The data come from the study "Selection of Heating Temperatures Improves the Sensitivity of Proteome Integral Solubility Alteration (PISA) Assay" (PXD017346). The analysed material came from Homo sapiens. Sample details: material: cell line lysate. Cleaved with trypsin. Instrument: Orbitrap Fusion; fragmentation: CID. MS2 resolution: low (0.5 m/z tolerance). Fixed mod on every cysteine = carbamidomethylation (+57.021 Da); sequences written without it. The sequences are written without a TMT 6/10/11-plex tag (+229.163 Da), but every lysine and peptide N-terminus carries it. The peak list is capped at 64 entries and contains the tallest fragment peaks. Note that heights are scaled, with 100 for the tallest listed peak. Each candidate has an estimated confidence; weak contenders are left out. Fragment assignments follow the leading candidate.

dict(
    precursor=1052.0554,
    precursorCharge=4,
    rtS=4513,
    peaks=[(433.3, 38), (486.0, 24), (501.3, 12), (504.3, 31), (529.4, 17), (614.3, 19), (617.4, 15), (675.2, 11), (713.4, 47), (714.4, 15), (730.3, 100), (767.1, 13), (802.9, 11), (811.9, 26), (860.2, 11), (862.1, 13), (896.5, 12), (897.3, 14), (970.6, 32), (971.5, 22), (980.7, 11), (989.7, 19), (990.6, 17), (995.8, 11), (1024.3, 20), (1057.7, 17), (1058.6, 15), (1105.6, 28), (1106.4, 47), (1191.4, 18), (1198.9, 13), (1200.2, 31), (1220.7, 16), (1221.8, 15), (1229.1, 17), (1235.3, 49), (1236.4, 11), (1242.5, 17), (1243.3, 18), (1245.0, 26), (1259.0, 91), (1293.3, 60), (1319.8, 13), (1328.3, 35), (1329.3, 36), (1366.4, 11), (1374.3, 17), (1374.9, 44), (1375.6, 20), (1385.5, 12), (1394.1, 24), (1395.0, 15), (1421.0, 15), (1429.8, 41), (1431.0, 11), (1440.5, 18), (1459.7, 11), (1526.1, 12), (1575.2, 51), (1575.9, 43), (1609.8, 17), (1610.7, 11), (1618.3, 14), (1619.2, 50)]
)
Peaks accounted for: y2 +GK (433.3), y3 +A (504.3), y4 +L (617.4), y7 +PQQ (970.6), y7^2 (486.0), y8 +S (1057.7), y8^2 (529.4), y9 +Y (1220.7), y12^2 +LAQ (767.1), y14^2 +SV (860.2), y17^2 +SLA (995.8), y18^2 +G (1024.3), y19^2 +Y (1105.6), y21^2 +SV (1198.9), y22^2 +S (1242.5), y24^2 +YT (1374.3), b3 +ASL (501.3), b4 +L (614.3), b5 +V (713.4), b25^2 (1394.1), b28^2 +AQY (1575.2), b29^2 +S (1618.3), b7-H2O (896.5), b22-H2O^2 (1235.3), b24-H2O^2 (1328.3), b5 isotope (714.4), y7 isotope (971.5), y9 isotope (1221.8)
Sequence: ASLLVSNQNGNMYTSSVYGSLASVLAQYSPQQLAGK (confidence 0.99)
Calculated mass: 4204.1880 Da
Error: +1.1 ppm
Bonds covered: 18 of 35
From protein: Hydroxymethylglutaryl-CoA synthase, cytoplasmic (HMGCS1, Q01581)
Location: 333-368